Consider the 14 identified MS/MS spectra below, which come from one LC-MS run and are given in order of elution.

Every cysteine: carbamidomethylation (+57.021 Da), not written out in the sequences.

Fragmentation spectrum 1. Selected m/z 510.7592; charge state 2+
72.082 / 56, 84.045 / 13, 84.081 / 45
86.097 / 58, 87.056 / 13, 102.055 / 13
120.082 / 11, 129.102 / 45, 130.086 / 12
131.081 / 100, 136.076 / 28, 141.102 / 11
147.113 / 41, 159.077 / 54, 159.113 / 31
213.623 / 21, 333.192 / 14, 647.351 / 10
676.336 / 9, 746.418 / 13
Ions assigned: {"y1 +K": 147.113, "y2 +W": 333.192, "y6": 676.336, "b2 +SA": 159.077, "y1-H2O": 129.102, "y1-NH3": 130.086, "a2": 131.081, "imm V": 72.082, "imm K-NH3": 84.081, "imm N": 87.056}
Proposed peptide: SASVNSAAWK
Estimated probability: 0.90
Chemical formula: C44H69N13O15 | Share of listed intensity explained: 65% | Bonds covered: 4 of 9 | Stretches of unproven order: S1-A2, S3-V4, N5-A8

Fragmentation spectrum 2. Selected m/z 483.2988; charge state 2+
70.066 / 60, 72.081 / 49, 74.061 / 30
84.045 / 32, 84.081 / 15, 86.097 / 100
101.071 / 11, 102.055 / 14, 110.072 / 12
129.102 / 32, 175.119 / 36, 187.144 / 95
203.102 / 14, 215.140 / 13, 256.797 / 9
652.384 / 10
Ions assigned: {"y1 +R": 175.119, "y5": 652.384, "b2 +TL": 215.140, "a1": 74.061, "a2": 187.144, "imm V": 72.081, "imm Q-NH3": 84.045, "imm L/I": 86.097, "imm Q": 101.071, "imm H": 110.072}
Proposed peptide: TLVQHVIR
Estimated probability: 0.90
Chemical formula: C43H76N14O11 | Share of listed intensity explained: 73% | Bonds covered: 3 of 7 | Stretches of unproven order: T1-L2, Q4-I7

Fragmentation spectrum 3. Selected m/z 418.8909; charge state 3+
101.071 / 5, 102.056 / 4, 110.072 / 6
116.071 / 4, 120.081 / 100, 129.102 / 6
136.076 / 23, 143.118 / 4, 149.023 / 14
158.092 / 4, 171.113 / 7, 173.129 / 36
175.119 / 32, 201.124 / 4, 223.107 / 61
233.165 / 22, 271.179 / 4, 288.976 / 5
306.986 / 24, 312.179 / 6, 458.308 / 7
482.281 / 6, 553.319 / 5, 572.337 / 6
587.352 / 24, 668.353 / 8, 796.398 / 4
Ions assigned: {"y1 +R": 175.119, "y2 +H": 312.179, "y4 +AV": 482.281, "y5 +A": 553.319, "y6 +D": 668.353, "y7 +Q": 796.398, "y1-NH3": 158.092, "a2": 233.165, "internal AV-CO": 143.118, "internal AV": 171.113, "imm Q": 101.071, "imm H": 110.072, "imm F": 120.081}
Proposed peptide: FLPTQDAAVHR
Estimated probability: 0.99
Chemical formula: C56H87N17O16 | Share of listed intensity explained: 49% | Bonds covered: 6 of 10 | Stretches of unproven order: F1-T4, A8-V9

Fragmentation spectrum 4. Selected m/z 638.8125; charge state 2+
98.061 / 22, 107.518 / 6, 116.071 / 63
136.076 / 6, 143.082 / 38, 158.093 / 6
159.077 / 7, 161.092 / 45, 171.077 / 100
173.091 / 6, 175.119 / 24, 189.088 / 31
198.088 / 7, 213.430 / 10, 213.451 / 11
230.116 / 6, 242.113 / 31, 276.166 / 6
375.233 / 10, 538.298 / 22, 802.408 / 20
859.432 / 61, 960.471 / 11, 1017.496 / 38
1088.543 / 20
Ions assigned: {"y1 +R": 175.119, "y2 +T": 276.166, "y3 +V": 375.233, "y4 +Y": 538.298, "y6 +YT": 802.408, "y7 +G": 859.432, "y8 +T": 960.471, "y9 +G": 1017.496, "y10 +A": 1088.543, "b2 +ST": 189.088, "y1-NH3": 158.093, "b2-H2O": 171.077, "b3-H2O": 242.113, "a2": 161.092, "internal GT": 159.077, "internal TA": 173.091, "imm Y": 136.076}
Proposed peptide: STAGTGYTYVTR
Estimated probability: 0.99
Chemical formula: C55H85N15O20 | Share of listed intensity explained: 73% | Bonds covered: 9 of 11 | Stretches of unproven order: S1-T2, Y7-T8

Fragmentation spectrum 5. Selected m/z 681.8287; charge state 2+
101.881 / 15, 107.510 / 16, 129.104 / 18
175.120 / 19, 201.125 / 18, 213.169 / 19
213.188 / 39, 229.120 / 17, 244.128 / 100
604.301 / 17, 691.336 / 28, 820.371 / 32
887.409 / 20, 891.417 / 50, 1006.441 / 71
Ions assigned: {"y1 +R": 175.120, "y6": 604.301, "y7 +S": 691.336, "y8 +E": 820.371, "y9 +A": 891.417, "y10 +D": 1006.441, "b3 +SGV": 244.128, "internal ID-CO": 201.125, "internal ID": 229.120}
Proposed peptide: SGVIDAESGESVGR
Estimated probability: 0.99
Chemical formula: C54H91N17O24 | Share of listed intensity explained: 74% | Bonds covered: 7 of 13 | Stretches of unproven order: S1-V3, G9-G13

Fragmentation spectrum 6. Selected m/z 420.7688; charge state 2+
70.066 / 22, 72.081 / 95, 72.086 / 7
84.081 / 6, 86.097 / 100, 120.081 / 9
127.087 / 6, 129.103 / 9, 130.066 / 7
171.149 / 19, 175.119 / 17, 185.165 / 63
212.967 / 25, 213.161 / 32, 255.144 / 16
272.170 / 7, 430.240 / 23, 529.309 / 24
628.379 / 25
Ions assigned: {"y1 +R": 175.119, "y2 +P": 272.170, "y4 +SA": 430.240, "y5 +V": 529.309, "y6 +V": 628.379, "b2 +VL": 213.161, "y2-NH3": 255.144, "a2": 185.165, "imm P": 70.066, "imm V": 72.081, "imm L/I": 86.097}
Proposed peptide: VLVVSAPR
Estimated probability: 0.99
Chemical formula: C38H69N11O10 | Share of listed intensity explained: 83% | Bonds covered: 5 of 7 | Stretches of unproven order: V1-L2, S5-A6

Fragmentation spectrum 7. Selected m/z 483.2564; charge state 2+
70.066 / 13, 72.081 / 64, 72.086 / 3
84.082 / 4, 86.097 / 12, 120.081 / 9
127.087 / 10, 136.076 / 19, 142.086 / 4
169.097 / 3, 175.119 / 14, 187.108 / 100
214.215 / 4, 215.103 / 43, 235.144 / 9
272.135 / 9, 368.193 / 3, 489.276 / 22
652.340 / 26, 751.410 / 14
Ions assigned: {"y1 +R": 175.119, "y4 +SLN": 489.276, "y5 +Y": 652.340, "y6 +V": 751.410, "b2 +DV": 215.103, "y2-NH3": 272.135, "a2": 187.108, "imm V": 72.081, "imm L/I": 86.097, "imm Y": 136.076}
Proposed peptide: DVVYSLNR
Estimated probability: 0.99
Chemical formula: C42H68N12O14 | Share of listed intensity explained: 83% | Bonds covered: 4 of 7 | Stretches of unproven order: D1-V2, S5-N7

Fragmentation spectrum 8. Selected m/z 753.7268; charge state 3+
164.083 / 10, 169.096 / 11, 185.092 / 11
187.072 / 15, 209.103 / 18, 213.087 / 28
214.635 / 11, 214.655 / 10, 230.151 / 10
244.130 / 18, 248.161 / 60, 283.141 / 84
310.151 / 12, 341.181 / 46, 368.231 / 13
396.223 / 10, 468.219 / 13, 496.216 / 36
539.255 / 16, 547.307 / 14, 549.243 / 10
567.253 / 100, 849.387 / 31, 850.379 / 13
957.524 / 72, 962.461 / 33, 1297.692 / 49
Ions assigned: {"y2 +TK": 248.161, "y5 +GLE": 547.307, "y9": 957.524, "y12 +PDK": 1297.692, "b2 +AD": 187.072, "b5 +ATH": 496.216, "b6 +A": 567.253, "b9 +PGQ": 849.387, "b10 +I": 962.461, "y2-H2O": 230.151, "b6-H2O": 549.243, "a5": 468.219, "a6": 539.255, "internal AP": 169.096, "internal PD-CO": 185.092, "internal HA": 209.103, "internal PD": 213.087, "internal DK": 244.130, "internal PGQ": 283.141, "internal ATH": 310.151, "internal PDK": 341.181, "internal PGQI": 396.223}
Proposed peptide: ADATHAPGQIPDKPALEGLETK
Estimated probability: 0.90
Chemical formula: C98H159N27O34 | Share of listed intensity explained: 93% | Bonds covered: 8 of 21 | Stretches of unproven order: A1-D2, A3-H5, P7-Q9, P11-K13, P14-E17, G18-E20, T21-K22

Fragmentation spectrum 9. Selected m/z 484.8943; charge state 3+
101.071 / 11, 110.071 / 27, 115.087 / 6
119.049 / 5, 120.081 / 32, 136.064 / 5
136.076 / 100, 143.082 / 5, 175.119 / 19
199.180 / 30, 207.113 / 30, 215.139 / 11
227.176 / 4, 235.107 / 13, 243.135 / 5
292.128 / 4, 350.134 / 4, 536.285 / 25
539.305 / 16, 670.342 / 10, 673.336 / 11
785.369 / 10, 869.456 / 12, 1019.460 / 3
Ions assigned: {"y1 +R": 175.119, "y5": 539.305, "y6 +M": 670.342, "y7 +D": 785.369, "y9 +SF": 1019.460, "b3 +GAY": 292.128, "a2": 101.071, "internal AA-CO": 115.087, "internal AA": 143.082, "internal AY-CO": 207.113, "internal AY": 235.107, "internal SFD": 350.134, "imm H": 110.071, "imm F": 120.081, "imm Y": 136.076}
Proposed peptide: GAYAASFDMGGLHR
Estimated probability: 0.90
Chemical formula: C63H93N19O19S | Share of listed intensity explained: 73% | Bonds covered: 6 of 13 | Stretches of unproven order: G1-Y3, S6-F7, G10-H13

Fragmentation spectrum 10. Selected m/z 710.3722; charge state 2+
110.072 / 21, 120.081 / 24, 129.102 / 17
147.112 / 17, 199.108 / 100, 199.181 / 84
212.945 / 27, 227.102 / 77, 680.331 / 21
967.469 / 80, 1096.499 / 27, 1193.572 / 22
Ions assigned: {"y1 +K": 147.112, "y5": 680.331, "y8 +STV": 967.469, "y9 +E": 1096.499, "y10 +P": 1193.572, "y1-H2O": 129.102, "a2": 199.181, "internal PE-CO": 199.108, "internal PE": 227.102, "imm F": 120.081}
Proposed peptide: IIPESTVEQFEK
Estimated probability: 0.90
Chemical formula: C64H102N14O22 | Share of listed intensity explained: 91% | Bonds covered: 5 of 11 | Stretches of unproven order: S5-V7, E8-E11

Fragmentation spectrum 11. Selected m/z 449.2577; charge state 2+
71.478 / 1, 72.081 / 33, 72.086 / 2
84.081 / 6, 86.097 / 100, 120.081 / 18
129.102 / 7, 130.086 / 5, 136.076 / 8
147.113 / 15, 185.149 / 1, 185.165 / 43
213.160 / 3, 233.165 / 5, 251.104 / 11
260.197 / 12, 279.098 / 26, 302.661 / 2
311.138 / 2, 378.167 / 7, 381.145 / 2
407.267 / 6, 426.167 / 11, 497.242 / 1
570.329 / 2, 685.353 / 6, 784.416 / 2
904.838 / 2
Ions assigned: {"y1 +K": 147.113, "y2 +I": 260.197, "y3 +F": 407.267, "y4 +Y": 570.329, "y5 +D": 685.353, "y6 +V": 784.416, "b2 +LV": 213.160, "y1-H2O": 129.102, "y1-NH3": 130.086, "a2": 185.165, "internal DY-CO": 251.104, "internal DY": 279.098, "internal YF": 311.138, "internal VDY": 378.167, "internal DYF": 426.167, "imm V": 72.081, "imm K-NH3": 84.081, "imm L/I": 86.097, "imm F": 120.081, "imm Y": 136.076}
Proposed peptide: LVDYFIK
Estimated probability: 0.99
Chemical formula: C45H68N8O11 | Share of listed intensity explained: 95% | Bonds covered: 6 of 6 | Stretches of unproven order: none

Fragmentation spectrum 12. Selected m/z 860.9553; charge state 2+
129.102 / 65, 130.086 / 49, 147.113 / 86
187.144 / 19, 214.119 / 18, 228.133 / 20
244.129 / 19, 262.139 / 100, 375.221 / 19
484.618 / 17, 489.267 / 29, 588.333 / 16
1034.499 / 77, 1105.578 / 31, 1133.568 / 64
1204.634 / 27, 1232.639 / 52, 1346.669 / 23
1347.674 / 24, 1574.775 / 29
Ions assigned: {"y1 +K": 147.113, "y2 +D": 262.139, "y3 +L": 375.221, "y4 +N": 489.267, "y5 +V": 588.333, "b8": 1034.499, "b9 +V": 1133.568, "b10 +V": 1232.639, "b11 +N": 1346.669, "b13 +LD": 1574.775, "y1-H2O": 129.102, "y1-NH3": 130.086, "y2-H2O": 244.129, "a9": 1105.578, "internal VN": 214.119, "internal QV": 228.133, "b11 iso1": 1347.674}
Proposed peptide: NPFRVEYQVVNLDK
Estimated probability: 0.90
Chemical formula: C78H121N21O23 | Share of listed intensity explained: 92% | Bonds covered: 6 of 13 | Stretches of unproven order: N1-Q8

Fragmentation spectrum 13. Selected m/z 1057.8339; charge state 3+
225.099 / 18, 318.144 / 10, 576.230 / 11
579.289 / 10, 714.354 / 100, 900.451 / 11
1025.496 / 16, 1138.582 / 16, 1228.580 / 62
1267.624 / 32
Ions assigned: {"y6": 714.354, "y8 +SV": 900.451, "y12": 1228.580, "b2 +SH": 225.099, "b6": 579.289, "b10": 1025.496, "b11 +L": 1138.582, "b12 +E": 1267.624, "internal PGY": 318.144, "internal PGYEE": 576.230}
Proposed peptide: SHSPVALFDALEPGYEETPSGSSVPAQNER
Estimated probability: 0.90
Chemical formula: C137H207N37O50 | Share of listed intensity explained: 100% | Bonds covered: 8 of 29 | Stretches of unproven order: S1-H2, S3-A6, L7-A10, P13-T18, P19-S22, S23-V24, P25-R30

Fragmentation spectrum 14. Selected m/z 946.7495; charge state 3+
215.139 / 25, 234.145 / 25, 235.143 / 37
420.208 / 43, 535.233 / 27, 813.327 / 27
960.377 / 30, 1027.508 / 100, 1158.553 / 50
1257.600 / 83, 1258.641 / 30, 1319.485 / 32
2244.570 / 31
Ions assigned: {"y2 +SK": 234.145, "y4 +DA": 420.208, "y5 +D": 535.233, "y7 +DY": 813.327, "y8 +F": 960.377, "y11 +DED": 1319.485, "b9": 1027.508, "b10 +M": 1158.553, "b11 +V": 1257.600, "a2": 215.139}
Proposed peptide: ELGELRDVDMVVYDEDFDYDDASK
Estimated probability: 0.90
Chemical formula: C122H180N28O48S | Share of listed intensity explained: 82% | Bonds covered: 9 of 23 | Stretches of unproven order: E1-D9, V12-Y13, D14-D16, D18-Y19, D21-A22, S23-K24

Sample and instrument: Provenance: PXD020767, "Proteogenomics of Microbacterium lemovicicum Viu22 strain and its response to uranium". This sample is of Microbacterium sp. LEw-1055 origin. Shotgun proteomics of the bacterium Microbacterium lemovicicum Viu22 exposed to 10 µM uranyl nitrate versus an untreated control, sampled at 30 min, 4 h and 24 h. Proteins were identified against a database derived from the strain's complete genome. Conditions of this sample: strain: Viu22. The protein sample was treated with trypsin for digestion. The spectra were recorded on Q Exactive HF.